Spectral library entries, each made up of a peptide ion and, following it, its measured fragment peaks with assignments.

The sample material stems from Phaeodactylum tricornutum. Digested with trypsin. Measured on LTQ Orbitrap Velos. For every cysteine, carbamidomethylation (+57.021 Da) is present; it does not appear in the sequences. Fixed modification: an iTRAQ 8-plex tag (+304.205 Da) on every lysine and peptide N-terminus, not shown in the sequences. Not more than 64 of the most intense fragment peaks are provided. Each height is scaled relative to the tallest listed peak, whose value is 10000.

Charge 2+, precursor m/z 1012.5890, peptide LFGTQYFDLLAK
418.294 / 10000 <b1>
201.184 / 5872
219.194 / 3915
451.316 / 3280 <y1>
851.490 / 2923 <b5>
565.364 / 2804 <b2>
1276.649 / 2712 <b8>
305.209 / 2448 <cleaved tag>
522.354 / 2246 <y2>
145.102 / 2025
136.076 / 1762 <immonium Y>
390.300 / 1727 <a1>
622.382 / 1703 <b3>
143.101 / 1684
203.183 / 1623
723.435 / 1524 <b4>
147.108 / 1462
304.228 / 1451
205.190 / 1431
1014.557 / 1338 <b6>
141.101 / 1203
635.436 / 1170 <y3>
537.367 / 1153 <a2>
221.194 / 1049
426.165 / 1032 <YFD internal>
689.371 / 965
139.086 / 877
161.110 / 876
748.518 / 875 <y4>
149.116 / 837
705.422 / 821 <b4-H2O>
223.200 / 774
163.111 / 758
823.492 / 728 <a5>
1337.622 / 696
394.312 / 674
740.461 / 654
175.119 / 602
412.319 / 601
129.102 / 568
263.103 / 564 <FD internal>
417.281 / 552
233.131 / 548
257.093 / 514
165.117 / 494
1389.731 / 476 <b9>
623.396 / 474
283.144 / 467
188.110 / 467
304.169 / 465
833.482 / 458 <b5-H2O>
1161.616 / 447 <b7>
597.274 / 421
269.124 / 410
1265.624 / 409
505.247 / 408
430.332 / 402
695.436 / 399 <a4>
863.540 / 382 <y5>
157.096 / 378
230.114 / 367 <TQ internal>
376.184 / 335 <FDL internal>
1361.738 / 334 <a9>
537.194 / 311
Probability correct: 99%